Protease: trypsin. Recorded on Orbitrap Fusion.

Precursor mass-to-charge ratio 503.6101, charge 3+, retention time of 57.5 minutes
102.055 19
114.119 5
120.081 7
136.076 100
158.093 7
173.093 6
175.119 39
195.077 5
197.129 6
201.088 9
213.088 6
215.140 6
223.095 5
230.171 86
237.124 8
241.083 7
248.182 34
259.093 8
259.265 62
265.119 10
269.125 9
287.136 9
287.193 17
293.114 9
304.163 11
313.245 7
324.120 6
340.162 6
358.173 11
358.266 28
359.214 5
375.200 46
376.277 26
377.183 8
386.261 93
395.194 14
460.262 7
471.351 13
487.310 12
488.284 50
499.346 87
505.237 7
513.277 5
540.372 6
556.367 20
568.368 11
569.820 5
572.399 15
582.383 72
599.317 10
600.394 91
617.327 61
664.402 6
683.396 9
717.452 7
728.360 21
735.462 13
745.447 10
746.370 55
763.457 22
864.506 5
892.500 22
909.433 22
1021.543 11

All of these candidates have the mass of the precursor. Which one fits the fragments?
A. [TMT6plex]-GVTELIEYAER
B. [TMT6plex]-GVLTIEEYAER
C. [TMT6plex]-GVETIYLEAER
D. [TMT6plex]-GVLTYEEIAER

Select D ([TMT6plex]-GVLTYEEIAER). Matched b and y ions stand at 6 for A, 8 for B, 7 for C and 14 for D.

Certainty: very strong
Labelled peaks: immonium E 102.06 | immonium Y 136.08 | y1-NH3+ 158.09 | int. AE-CO 173.09 | y1+ 175.12 | int. LT-H2O 197.13 | int. AE 201.09 | int. LT 215.14 | cleaved tag 230.17 | int. TY-CO 237.12 | int. EE-H2O 241.08 | int. EE 259.09 | int. TY 265.12 | y2-NH3+ 287.14 | b1+ 287.19 | int. YE 293.11 | y2+ 304.16 | y3-NH3+ 358.17 | a2+ 358.27 | y3+ 375.20 | b2+ 386.26 | a3+ 471.35 | y4+ 488.28 | b3+ 499.35 | a4+ 572.40 | b4-H2O+ 582.38 | y5-H2O+ 599.32 | b4+ 600.39 | y5+ 617.33 | y6-H2O+ 728.36 | a5+ 735.46 | b5-H2O+ 745.45 | y6+ 746.37 | b5+ 763.46 | a6+ 864.51 | b6+ 892.50 | y7+ 909.43 | b7+ 1021.54